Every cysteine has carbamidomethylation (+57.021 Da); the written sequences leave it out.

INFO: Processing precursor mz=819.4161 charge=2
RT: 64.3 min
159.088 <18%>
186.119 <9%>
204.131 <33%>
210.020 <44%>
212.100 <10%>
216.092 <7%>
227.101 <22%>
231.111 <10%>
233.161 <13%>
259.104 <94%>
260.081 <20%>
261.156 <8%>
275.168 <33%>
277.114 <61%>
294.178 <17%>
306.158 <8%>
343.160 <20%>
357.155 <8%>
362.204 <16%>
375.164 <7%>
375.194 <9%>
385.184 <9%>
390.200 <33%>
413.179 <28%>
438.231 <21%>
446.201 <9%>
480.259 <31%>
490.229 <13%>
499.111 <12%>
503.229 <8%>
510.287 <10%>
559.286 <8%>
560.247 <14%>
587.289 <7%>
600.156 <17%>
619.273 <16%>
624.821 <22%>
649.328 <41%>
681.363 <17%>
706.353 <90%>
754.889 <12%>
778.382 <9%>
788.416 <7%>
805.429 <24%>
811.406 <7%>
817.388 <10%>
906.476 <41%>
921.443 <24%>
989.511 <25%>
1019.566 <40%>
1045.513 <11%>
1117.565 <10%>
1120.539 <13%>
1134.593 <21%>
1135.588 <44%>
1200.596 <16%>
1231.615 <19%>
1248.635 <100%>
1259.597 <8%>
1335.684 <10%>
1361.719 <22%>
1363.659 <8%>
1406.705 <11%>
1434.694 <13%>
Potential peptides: {"[Acetyl]-SFLNDLTRPNYAGK": 0.99}
Modified residues: acetylation on the N-terminus
Chemical formula: C73H112N20O23
Precursor mass error: -2.0 ppm
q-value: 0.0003
From protein: Major capsid protein (gp32, A9J7B7)
Position in protein: 2-15
Species: Pseudomonas phage
Precursor neutral mass: 1636.818 Da
Stretches of unproven order: P9-N10, G13-K14
Labelled peaks:
ion	m/z
y2+	204.13
y3+	275.17
y4+	438.23
y6+	649.33
y7+	805.43
y8+	906.48
y9+	1019.57
y9++	510.29
y10+	1134.59
y11+	1248.64
y11++	624.82
y12+	1361.72
y12++	681.36
y13++	754.89
b2+	277.11
b3+	390.20
b5+	619.27
b8+	989.51
b10+	1200.60
b11+	1363.66
b12+	1434.69
y7-NH3+	788.42
y10-NH3+	1117.57
y10-NH3++	559.29
y11-NH3+	1231.62
b2-H2O+	259.10
a3+	362.20
a12+	1406.71
internal LND	343.16
internal PNY	375.16
internal PNYA	446.20
internal FLND	490.23

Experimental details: The sample was prepared from Pseudomonas phage LUZ19. Proteins were proteolysed with trypsin. Spectra were acquired on impact II.